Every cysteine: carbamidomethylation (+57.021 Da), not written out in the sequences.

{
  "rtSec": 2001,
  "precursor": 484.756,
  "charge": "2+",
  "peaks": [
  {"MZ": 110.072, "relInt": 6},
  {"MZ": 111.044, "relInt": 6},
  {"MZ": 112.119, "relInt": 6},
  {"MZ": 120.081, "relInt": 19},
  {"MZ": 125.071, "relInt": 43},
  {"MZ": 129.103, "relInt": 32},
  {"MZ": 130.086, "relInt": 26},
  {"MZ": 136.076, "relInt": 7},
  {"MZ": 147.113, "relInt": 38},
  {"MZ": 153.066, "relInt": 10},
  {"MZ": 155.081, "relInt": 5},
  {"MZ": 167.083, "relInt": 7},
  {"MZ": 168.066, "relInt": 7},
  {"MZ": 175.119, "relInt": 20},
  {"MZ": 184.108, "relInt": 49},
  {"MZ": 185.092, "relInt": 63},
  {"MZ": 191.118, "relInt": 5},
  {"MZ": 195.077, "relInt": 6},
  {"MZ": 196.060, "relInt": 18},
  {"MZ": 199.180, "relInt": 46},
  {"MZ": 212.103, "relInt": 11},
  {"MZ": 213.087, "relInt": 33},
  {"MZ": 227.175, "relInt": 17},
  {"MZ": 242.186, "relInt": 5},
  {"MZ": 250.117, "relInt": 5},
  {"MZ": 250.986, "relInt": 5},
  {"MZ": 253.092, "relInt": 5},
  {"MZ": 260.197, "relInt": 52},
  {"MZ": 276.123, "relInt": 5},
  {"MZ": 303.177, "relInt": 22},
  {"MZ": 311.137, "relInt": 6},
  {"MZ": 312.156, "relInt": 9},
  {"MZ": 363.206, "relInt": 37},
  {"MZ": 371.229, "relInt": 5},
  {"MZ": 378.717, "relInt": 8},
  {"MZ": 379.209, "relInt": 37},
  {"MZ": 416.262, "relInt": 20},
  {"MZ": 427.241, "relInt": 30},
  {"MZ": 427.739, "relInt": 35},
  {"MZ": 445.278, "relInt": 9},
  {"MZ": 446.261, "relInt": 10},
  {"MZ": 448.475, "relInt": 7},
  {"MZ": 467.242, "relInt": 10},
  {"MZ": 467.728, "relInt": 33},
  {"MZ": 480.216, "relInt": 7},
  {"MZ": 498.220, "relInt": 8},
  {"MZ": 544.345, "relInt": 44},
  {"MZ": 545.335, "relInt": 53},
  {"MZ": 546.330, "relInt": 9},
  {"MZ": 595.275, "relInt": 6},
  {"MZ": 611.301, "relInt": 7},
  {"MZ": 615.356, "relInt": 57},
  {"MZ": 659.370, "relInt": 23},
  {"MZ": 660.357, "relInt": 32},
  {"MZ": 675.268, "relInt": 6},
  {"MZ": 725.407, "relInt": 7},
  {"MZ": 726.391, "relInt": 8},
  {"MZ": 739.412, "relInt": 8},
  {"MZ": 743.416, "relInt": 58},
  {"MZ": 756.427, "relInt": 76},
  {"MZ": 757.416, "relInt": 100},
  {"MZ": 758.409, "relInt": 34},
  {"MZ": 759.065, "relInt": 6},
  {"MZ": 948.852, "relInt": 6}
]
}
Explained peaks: 147.113 = y1 +K, 260.197 = y2 +L, 445.278 = y4 +GQ, 544.345 = y5 +V, 659.370 = y6 +D, 756.427 = y7 +P, 378.717 = y7++, 427.241 = y8++ +P, 213.087 = b2 +N[Deamidated]P, 129.103 = y1-H2O, 130.086 = y1-NH3, 242.186 = y2-H2O, 371.229 = y3-NH3, 195.077 = b2-H2O, 196.060 = b2-NH3, 185.092 = a2, 312.156 = internal PDV
First choice: N[Deamidated]PPDVGQLK
Posterior probability: 95%
Also possible: none
Modified residues: deamidation on N1; Molecular formula: C42H69N11O15; Share of listed intensity explained: 34%; From protein: Trafficking kinesin-binding protein 2 (TRAK2, O60296); Position in protein: 823-831; Species: Homo sapiens; Measured neutral mass: 967.497 Da

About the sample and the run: Source organism: Homo sapiens. The proteins were cleaved with trypsin. Ions fragmented via HCD.